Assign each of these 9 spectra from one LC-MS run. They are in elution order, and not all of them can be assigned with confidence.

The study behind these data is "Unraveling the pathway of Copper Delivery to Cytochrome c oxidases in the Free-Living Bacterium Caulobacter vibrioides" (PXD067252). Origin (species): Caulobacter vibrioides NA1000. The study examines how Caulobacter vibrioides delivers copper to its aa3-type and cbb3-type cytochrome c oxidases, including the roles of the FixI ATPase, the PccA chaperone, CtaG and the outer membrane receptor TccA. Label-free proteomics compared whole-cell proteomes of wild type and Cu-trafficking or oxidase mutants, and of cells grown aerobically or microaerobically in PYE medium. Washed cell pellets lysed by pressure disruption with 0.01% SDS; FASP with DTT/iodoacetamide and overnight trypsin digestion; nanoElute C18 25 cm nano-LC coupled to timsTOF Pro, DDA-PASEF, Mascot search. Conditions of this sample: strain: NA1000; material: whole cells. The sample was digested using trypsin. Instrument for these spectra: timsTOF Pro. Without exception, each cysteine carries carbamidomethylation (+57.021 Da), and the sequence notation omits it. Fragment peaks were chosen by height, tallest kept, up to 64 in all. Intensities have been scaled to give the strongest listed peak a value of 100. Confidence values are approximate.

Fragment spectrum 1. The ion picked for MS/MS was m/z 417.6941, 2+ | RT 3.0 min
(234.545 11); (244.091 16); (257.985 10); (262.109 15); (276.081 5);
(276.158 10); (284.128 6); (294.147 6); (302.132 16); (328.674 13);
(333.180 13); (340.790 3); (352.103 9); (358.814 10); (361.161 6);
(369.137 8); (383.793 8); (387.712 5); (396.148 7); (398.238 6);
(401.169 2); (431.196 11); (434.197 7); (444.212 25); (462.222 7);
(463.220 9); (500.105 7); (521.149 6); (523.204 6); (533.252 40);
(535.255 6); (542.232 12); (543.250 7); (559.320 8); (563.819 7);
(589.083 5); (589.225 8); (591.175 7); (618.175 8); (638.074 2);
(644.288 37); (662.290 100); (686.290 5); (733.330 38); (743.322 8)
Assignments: y2 276.158 | y3 333.180 | y4 462.222 | y5 533.252 | y6 662.290 | y7 733.330 | b3 302.132 | y4-18 444.212 | y6-18 644.288 | b3-18 284.128
Candidate: TAEAEGEK
Assignment confidence: almost certain
Protein match: Chitooligosaccharide deacetylase (CCNA_01180, A0A0H3C7H9); Protein positions: 83-90; Precursor neutral mass: 833.374 Da

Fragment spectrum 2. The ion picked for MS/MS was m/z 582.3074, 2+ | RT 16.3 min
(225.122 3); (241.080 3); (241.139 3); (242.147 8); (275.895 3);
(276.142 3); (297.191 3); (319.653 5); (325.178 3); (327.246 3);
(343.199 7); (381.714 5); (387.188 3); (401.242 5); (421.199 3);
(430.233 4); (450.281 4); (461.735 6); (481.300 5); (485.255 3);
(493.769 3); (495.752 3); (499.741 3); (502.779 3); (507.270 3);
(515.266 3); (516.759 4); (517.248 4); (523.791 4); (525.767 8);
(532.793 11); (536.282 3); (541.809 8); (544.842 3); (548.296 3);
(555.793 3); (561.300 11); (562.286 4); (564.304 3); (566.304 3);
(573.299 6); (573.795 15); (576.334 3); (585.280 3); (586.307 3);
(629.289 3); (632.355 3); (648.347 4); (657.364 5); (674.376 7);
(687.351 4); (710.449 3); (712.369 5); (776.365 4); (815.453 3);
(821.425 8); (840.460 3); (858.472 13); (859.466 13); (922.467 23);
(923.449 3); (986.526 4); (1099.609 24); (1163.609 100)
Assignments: y4 561.300 | y5 674.376 | y6 821.425 | y7 922.467 | y7^2 461.735 | y8^2 525.767 | b2 242.147 | b3 343.199 | y3-18 387.188 | y5-17 657.364 | y7-64 858.472 | y8-64 986.526 | y8-64^2 493.769 | y8-18^2 516.759 | y8-17^2 517.248 | b2-17 225.122 | prec-18^2 573.299 | prec-17^2 573.795 | prec 1163.609
Candidate: LQTM(+15.99)LREEK
Assignment confidence: almost certain
Protein match: Type I protein secretion ATP-binding protein RsaD (rsaD, A0A0H3C5F7); Protein positions: 307-315; Precursor neutral mass: 1162.600 Da

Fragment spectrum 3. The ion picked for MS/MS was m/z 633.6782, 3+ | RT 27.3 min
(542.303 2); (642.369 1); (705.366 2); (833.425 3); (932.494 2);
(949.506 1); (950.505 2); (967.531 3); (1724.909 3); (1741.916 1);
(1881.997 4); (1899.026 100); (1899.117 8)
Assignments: y5 642.369 | y8 967.531 | b6 542.303 | b7 705.366 | b8 833.425 | b9 932.494 | b16 1724.909 | y8-17 950.505 | prec 1899.026
Candidate: RVGGATYQVPVEVRPDR
Assignment confidence: highly likely
Protein match: Small ribosomal subunit protein uS7 (rpsG, B8H415); Protein positions: 80-96; Precursor neutral mass: 1898.013 Da

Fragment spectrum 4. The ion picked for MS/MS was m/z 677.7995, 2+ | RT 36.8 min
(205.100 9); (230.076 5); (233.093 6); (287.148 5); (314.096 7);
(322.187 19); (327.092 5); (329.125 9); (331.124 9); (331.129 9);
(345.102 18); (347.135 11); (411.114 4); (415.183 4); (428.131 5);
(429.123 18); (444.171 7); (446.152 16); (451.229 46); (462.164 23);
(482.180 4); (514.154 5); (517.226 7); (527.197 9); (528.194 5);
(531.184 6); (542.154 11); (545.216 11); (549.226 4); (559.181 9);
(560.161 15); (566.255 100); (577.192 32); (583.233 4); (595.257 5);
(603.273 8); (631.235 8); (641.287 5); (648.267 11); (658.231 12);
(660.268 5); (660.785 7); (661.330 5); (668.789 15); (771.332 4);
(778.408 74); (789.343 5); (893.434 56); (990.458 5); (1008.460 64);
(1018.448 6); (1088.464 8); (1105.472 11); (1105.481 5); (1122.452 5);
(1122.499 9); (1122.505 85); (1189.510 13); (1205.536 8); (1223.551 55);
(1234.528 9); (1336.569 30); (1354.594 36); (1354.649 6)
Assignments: y2 322.187 | y3 451.229 | y4 566.255 | y6 778.408 | y7 893.434 | y8 1008.460 | y9 1122.505 | y10 1223.551 | b2 233.093 | b3 347.135 | b4 462.164 | b5 577.192 | b7 789.343 | y4-17 549.226 | y5-18 661.330 | y8-18 990.458 | y9-17 1105.481 | y10-18 1205.536 | y10-18^2 603.273 | b3-18 329.125 | b5-18 559.181 | b5-17 560.161 | b7-18 771.332 | a2 205.100 | prec-18^2 668.789 | prec 1354.594 | ND internal 230.076 | TND internal 331.124 | NDD internal 345.102 | NDDV internal 444.171 | TNDD internal 446.152
Candidate: MTNDDVLDEFR
Assignment confidence: almost certain
Protein match: Orotate phosphoribosyltransferase (pyrE, B8H621); Protein positions: 1-11; Precursor neutral mass: 1353.584 Da

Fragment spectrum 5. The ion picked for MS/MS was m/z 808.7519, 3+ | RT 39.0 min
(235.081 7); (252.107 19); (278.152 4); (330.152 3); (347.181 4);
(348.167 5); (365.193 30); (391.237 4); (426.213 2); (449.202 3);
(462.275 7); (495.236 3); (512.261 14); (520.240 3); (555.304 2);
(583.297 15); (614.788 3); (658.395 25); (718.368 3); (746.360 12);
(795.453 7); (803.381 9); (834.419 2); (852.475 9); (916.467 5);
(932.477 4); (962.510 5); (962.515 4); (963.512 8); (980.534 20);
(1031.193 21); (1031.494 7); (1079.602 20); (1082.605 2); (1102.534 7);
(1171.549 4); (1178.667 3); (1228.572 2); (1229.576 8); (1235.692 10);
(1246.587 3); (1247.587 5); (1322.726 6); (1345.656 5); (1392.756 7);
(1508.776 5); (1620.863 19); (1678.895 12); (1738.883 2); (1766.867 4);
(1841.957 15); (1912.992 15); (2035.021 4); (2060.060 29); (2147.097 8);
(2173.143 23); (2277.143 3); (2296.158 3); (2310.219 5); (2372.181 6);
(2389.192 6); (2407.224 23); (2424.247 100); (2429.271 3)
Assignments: y2 278.152 | y3 391.237 | y4 462.275 | y6 658.395 | y7 795.453 | y8 852.475 | y9 980.534 | y10 1079.602 | y11 1178.667 | y12 1235.692 | y13 1322.726 | y15 1508.776 | y17 1678.895 | y18 1841.957 | y19 1912.992 | y20 2060.060 | y21 2173.143 | y22 2310.219 | b2 252.107 | b3 365.193 | b4 512.261 | b5 583.297 | b6 746.360 | b7 803.381 | b8 916.467 | b9 1031.494 | b10 1102.534 | b12 1246.587 | b13 1345.656 | b17 1766.867 | b21 2147.097 | y9-17 963.512 | b2-17 235.081 | b3-18 347.181 | b3-17 348.167 | b4-17 495.236 | b11-18 1171.549 | b12-18 1228.572 | b12-18^2 614.788 | a5 555.304 | a6 718.368 | prec 2424.247 | YGLD internal 449.202 | b12 iso1 1247.587
Candidate: NHLFAYGLDASGVVQGHPVALMK
Assignment confidence: almost certain
Protein match: Acylamino-acid-releasing enzyme (CCNA_02065, A0A0H3C9P9); Protein positions: 206-228; Precursor neutral mass: 2423.234 Da

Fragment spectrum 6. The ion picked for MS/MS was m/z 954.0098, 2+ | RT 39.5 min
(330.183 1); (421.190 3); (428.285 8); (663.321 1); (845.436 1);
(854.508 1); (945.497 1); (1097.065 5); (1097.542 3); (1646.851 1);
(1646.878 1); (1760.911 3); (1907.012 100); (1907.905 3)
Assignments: y4 428.285 | y8 854.508 | y14 1646.851 | b3 421.190 | b5 663.321 | b14^2 845.436 | b15 1760.911 | prec-17^2 945.497 | prec 1907.012
Candidate: FLCLEFSRPVTEPLAK
Assignment confidence: highly likely
Protein match: Ubiquinone/menaquinone biosynthesis C-methyltransferase UbiE (ubiE, B8GVY5); Protein positions: 167-182; Precursor neutral mass: 1906.005 Da

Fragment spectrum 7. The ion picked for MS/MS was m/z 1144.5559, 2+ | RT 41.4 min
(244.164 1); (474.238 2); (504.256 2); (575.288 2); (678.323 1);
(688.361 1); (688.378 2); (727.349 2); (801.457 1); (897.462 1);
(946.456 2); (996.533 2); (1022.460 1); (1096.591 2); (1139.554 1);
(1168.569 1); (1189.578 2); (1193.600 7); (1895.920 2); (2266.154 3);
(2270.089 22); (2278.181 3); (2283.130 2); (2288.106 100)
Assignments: y2 244.164 | y17 1895.920 | b5 678.323 | b4-18 474.238 | prec 2288.106
Candidate: QYTVWGQVTEGMEHVDALPK
Assignment confidence: about even
Precursor neutral mass: 2287.097 Da

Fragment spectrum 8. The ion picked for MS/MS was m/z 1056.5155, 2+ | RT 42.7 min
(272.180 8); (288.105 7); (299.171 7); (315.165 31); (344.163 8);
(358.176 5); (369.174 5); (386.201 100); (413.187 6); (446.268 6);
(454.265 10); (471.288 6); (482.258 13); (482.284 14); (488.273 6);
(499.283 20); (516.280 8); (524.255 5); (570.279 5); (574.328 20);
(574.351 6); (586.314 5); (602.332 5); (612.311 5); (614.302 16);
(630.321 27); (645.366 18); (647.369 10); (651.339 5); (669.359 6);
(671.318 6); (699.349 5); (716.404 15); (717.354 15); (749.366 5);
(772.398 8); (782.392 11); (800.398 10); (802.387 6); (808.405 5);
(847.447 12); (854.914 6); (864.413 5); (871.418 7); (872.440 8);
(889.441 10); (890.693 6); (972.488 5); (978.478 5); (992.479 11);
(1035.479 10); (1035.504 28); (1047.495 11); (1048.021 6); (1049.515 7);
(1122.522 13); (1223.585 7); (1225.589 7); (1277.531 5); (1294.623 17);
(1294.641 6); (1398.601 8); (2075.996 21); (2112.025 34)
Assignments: y4 446.268 | y5 574.328 | y6 645.366 | y7 716.404 | y8 847.447 | y9 978.478 | y10 1035.504 | y11 1122.522 | y12 1223.585 | y13 1294.623 | b3 315.165 | b4 386.201 | b5 499.283 | b6 630.321 | b7 717.354 | b9 889.441 | y17-18^2 854.914 | b4-17 369.174 | b5-17 482.258 | b6-18 612.311 | b7-18 699.349 | b8-18 800.398 | b9-18 871.418 | b10-18 972.488 | a5 471.288 | a6 602.332 | prec-18^2 1047.495 | prec 2112.025 | LNA internal 299.171
Candidate: SLNAIMSTATSGMMAAQTGLR
Assignment confidence: almost certain
Protein match: Flagellar hook-associated protein 1 (flaN, A0A0H3C503); Protein positions: 2-22; Precursor neutral mass: 2111.016 Da

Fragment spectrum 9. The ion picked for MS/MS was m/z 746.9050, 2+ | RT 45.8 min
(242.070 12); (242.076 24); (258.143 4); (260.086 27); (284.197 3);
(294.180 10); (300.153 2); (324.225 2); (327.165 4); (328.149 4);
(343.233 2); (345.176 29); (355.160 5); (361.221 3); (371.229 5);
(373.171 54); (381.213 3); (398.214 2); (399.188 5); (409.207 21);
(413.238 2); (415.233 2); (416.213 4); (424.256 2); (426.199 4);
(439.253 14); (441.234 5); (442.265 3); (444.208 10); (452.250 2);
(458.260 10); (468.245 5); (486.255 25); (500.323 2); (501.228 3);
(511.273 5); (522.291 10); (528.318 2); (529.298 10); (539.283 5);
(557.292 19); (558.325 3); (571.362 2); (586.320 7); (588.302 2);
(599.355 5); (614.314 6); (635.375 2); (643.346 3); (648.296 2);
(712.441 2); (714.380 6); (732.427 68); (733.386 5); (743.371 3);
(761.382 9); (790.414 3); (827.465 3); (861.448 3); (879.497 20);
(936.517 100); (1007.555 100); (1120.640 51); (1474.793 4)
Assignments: y2 294.180 | y3 409.207 | y4 522.291 | y5 635.375 | y6 732.427 | y7 879.497 | y8 936.517 | y9 1007.555 | y10 1120.640 | b3 260.086 | b4 373.171 | b5 486.255 | b6 557.292 | b7 614.314 | b8 761.382 | b3-18 242.076 | b4-18 355.160 | b5-18 468.245 | b6-18 539.283 | b8-18 743.371 | a4 345.176 | a5 458.260 | a6 529.298 | a7 586.320 | a8 733.386 | SGL internal 258.143 | GLL internal 284.197 | PLI internal 324.225 | SGLL internal 371.229 | GFPL internal 415.233 | PLID internal 439.253
Candidate: DSGLLAGFPLIDFK
Assignment confidence: almost certain
Protein match: Elongation factor G (fusA, B8H414); Protein positions: 551-564; Precursor neutral mass: 1491.795 Da